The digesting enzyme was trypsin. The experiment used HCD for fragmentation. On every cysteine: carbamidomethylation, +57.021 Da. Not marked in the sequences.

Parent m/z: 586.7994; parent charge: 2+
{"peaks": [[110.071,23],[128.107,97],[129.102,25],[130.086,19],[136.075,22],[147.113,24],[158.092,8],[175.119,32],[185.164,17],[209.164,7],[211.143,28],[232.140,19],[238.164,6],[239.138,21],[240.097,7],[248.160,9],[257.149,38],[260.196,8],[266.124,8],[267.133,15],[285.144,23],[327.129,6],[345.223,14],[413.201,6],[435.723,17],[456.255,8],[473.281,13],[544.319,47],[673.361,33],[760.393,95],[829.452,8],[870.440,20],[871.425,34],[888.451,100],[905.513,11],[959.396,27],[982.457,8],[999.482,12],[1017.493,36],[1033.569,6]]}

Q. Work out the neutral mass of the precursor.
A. 1171.584 Da, i.e. (m/z − 1.00728) × 2.

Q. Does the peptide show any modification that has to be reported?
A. Yes, record acetylation on the N-terminus.

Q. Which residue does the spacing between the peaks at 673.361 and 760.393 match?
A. Peak-to-peak difference 87.032; matches serine (S), residue mass 87.032.

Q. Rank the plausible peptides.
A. {"[+42.0106]-LEQSEAQLGR": "99%"}

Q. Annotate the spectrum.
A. 175.119 y1, 232.140 y2, 345.223 y3, 473.281 y4, 544.319 y5, 673.361 y6, 760.393 y7, 888.451 y8, 1017.493 y9, 285.144 b2, 413.201 b3, 158.092 y1-NH3, 456.255 y4-NH3, 870.440 y8-H2O, 871.425 y8-NH3, 435.723 y8-H2O²⁺, 999.482 y9-H2O, 267.133 b2-H2O, 128.107 a1, 257.149 a2

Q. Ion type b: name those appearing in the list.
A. b2 and b3.

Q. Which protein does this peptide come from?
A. COP9 signalosome complex subunit 5 (COPS5, Q92905), residues 273 to 282.